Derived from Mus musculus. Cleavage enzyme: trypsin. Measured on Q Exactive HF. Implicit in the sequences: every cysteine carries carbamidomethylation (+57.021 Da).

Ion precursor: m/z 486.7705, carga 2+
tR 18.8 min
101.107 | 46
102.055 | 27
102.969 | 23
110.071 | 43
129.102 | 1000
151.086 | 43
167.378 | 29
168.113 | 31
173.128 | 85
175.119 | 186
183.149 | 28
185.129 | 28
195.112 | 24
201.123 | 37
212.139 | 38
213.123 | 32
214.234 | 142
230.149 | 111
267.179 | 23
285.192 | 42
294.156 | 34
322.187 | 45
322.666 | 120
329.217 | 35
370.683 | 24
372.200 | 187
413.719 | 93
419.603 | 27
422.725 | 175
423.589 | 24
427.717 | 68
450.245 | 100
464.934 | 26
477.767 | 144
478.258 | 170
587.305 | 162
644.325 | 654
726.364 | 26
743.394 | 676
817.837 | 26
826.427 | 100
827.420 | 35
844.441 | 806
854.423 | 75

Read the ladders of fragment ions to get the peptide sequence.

Precursor m/z = 486.7705, charge = 2+, neutral mass = 971.526 Da.

y ladder, starting at 19.018 for water plus a proton, read from the C-terminus:
y1 175.119: +156.101 = R
y2 322.187: +147.068 = F
y3 450.245: +128.058 = Q
y4 587.305: +137.060 = H
y5 644.325: +57.020 = G
y6 743.394: +99.069 = V
y7 844.441: +101.047 = T
Beyond the last y ion, up to the whole peptide (MH+): 128.09 = K

From the N-terminus, the b series, with one proton (1.007) as its origin:
b2 230.149: +229.142 = a gap that could be K + T
b3 329.217: +99.068 = V

The spectrum is assigned to KTVGHQFR, calculated mass 971.530 Da.

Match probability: 0.99
Peak annotations: 175.119: y1+, 322.187: y2+, 450.245: y3+, 587.305: y4+, 294.156: y4++, 644.325: y5+, 322.666: y5++, 743.394: y6+, 372.200: y6++, 844.441: y7+, 422.725: y7++, 230.149: b2+, 329.217: b3+, 726.364: y6-NH3+, 826.427: y7-H2O+, 827.420: y7-NH3+, 413.719: y7-H2O++, 212.139: b2-H2O+, 213.123: b2-NH3+, 101.107: a1+, 477.767: p-H2O++, 478.258: p-NH3++, 173.128: int(TV-CO), 201.123: int(TV), 110.071: H immonium